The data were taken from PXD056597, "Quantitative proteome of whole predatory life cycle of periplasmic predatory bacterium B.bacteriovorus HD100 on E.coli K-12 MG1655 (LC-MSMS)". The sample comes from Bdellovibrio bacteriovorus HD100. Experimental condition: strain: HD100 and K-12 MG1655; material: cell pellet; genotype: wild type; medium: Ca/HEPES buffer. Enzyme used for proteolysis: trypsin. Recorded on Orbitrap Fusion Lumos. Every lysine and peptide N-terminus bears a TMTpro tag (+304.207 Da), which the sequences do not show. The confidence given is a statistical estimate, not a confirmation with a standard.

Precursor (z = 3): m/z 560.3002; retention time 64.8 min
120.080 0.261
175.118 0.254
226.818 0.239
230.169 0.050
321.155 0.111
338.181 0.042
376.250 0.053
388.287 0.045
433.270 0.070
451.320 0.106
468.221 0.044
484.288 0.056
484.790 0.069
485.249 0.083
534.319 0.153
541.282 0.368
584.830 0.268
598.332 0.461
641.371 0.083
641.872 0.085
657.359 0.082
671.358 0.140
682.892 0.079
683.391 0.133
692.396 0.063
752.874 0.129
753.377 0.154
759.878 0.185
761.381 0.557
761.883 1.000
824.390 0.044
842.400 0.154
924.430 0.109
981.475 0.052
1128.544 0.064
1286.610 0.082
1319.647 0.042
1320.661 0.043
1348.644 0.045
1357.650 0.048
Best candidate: AGTFREDLFYR (confidence 0.99)
Mods: only the fixed ones | Elemental formula: C71[13C]7H116N18[15N]2O21 | Error: -0.7 ppm | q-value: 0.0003 | Taxon: Bdellovibrio bacteriovorus | Measured neutral mass: 1677.879 Da | Stretches of unproven order: F4-R5, E6-D7
Peaks accounted for:
120.080	imm(F)
175.118	y1+
321.155	y2-NH3+
338.181	y2+
376.250	b1+
433.270	b2+
468.221	y3-NH3+
485.249	y3+
534.319	b3+
541.282	b7++
598.332	y4+
671.358	b9++
824.390	y6-H2O+
842.400	y6+
981.475	y7-NH3+
1128.544	y8-NH3+
1286.610	y10-NH3+